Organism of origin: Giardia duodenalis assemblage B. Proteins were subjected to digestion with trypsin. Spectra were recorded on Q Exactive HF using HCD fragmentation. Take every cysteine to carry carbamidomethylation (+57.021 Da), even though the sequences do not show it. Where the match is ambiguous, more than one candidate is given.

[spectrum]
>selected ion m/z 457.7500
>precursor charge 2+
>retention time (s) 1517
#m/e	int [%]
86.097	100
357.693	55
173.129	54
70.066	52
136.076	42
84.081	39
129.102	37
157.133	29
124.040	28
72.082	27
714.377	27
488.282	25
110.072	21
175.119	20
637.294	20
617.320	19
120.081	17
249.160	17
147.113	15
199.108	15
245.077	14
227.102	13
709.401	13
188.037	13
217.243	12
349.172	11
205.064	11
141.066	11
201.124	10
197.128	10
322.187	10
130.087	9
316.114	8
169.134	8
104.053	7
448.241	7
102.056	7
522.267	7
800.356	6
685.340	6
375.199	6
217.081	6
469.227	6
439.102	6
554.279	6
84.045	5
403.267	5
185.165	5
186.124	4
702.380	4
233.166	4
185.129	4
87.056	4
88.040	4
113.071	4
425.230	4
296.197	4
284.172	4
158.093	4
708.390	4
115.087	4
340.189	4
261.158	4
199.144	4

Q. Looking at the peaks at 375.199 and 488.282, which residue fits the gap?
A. The step is 113.083; leucine or isoleucine (L/I) has residue mass 113.084 and matches it.

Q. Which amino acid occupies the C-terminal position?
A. Arginine [R].

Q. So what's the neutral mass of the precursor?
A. 913.485 Da, which is the difference m/z − 1.00728 multiplied by 2.

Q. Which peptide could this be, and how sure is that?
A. SIPELAER
Match confidence: confident, 99%
Runners-up: none in contention

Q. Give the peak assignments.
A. 86.097 = imm L/I | 357.693 = y6 2+ | 173.129 = a2 | 70.066 = imm P | 714.377 = y6 | 488.282 = y4 | 175.119 = y1 | 617.320 = y5 | 201.124 = b2 | 102.056 = imm E | 375.199 = y3 | 84.045 = imm E-H2O | 158.093 = y1-NH3 | 340.189 = int. IPE

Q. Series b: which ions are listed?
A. b2.

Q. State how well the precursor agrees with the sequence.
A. Taking 457.7507 as the calculated m/z, the error equals -1.6 ppm.